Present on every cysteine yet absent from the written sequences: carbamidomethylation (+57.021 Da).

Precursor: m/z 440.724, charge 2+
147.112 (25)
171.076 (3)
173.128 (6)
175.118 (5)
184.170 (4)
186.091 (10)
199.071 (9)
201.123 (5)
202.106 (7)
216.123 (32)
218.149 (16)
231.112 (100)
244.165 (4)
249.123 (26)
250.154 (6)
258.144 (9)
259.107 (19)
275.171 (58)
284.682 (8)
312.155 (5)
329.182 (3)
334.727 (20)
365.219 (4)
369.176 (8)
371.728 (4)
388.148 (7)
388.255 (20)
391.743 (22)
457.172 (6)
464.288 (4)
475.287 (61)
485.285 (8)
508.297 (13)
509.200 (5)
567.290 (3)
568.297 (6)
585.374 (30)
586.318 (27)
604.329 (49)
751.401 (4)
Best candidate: EFESLGAK, 99%
Theoretical neutral mass: 879.4338 Da
Share of listed intensity explained: 50%
Observed mass: 879.433 Da
Identified fragments: 147.112 -> y1; 218.149 -> y2; 275.171 -> y3; 388.255 -> y4; 475.287 -> y5; 604.329 -> y6; 751.401 -> y7; 201.123 -> y2-NH3; 258.144 -> y3-NH3; 586.318 -> y6-H2O; 259.107 -> b2-H2O; 388.148 -> b3-H2O; 249.123 -> a2; 329.182 -> int SLGA

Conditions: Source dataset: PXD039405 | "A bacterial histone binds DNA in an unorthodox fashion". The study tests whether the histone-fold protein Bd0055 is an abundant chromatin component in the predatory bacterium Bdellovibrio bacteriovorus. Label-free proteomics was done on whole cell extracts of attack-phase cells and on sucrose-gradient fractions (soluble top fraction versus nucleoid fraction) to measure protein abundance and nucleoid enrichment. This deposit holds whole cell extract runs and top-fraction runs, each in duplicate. The sample: organism: Bdellovibrio bacteriovorus; material: cells; extract: whole cell extract; method: Q Exactive, HCD, 120 min gradient. Cleavage enzyme: trypsin. Precursors were fragmented using HCD.